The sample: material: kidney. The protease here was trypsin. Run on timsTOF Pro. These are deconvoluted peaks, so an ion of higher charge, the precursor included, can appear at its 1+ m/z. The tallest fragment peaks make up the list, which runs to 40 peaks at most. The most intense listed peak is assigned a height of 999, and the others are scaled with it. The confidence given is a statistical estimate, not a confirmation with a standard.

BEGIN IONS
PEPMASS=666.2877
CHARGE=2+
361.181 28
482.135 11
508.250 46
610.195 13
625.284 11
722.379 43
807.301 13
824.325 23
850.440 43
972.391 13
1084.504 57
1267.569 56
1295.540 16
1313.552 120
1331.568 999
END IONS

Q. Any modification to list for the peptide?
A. The answer is yes: carbamidomethylation on C1, oxidation on M4 and hydroxyisobutyrylation on K6.

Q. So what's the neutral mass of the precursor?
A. Result 1330.561 Da; calc: (m/z − 1.00728) × 2.

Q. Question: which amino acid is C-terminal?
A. R (arginine).

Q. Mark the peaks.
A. 1331.568 (precursor), 1084.504 (y8), 508.250 (y4), 850.440 (y6), 722.379 (y5), 361.181 (y3), 824.325 (b6), 807.301 (b6-NH3), 610.195 (b5), 482.135 (b4)

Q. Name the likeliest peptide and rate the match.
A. C[Carbamidomethyl]SSM[Oxidation]QK[hydroxyisobutyryl]FGER
ID confidence: 0.90

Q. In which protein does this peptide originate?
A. Albumin (Alb, P07724), residues 224 to 233.